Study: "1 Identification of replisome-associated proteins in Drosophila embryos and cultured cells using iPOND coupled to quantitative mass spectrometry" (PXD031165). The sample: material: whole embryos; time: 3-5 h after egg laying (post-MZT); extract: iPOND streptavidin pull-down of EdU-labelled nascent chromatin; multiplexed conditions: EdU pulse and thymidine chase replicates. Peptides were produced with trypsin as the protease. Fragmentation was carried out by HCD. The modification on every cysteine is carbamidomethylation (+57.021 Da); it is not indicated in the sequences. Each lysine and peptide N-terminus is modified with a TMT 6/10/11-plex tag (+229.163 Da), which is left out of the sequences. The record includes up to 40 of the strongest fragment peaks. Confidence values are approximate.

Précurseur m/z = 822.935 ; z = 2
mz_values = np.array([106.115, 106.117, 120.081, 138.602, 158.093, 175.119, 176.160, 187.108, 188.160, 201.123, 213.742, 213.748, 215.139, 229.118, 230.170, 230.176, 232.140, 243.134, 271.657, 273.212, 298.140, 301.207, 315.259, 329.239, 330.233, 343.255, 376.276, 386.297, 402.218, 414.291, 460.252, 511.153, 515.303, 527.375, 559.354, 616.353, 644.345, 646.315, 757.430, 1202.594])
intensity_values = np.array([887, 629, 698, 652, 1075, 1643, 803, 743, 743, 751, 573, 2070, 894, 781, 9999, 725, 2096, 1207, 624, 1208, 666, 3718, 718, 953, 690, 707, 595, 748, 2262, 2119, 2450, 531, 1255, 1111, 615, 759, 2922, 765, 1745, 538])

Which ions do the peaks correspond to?
158.093 y1-NH3; 175.119 y1; 230.170 cleaved tag; 232.140 y2; 402.218 b2; 460.252 y4; 515.303 b3; 616.353 a4; 644.345 b4; 646.315 y6; 757.430 b5

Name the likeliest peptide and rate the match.
GDLEIIEADVEGR 0.99

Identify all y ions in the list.
y1, y2, y4 and y6.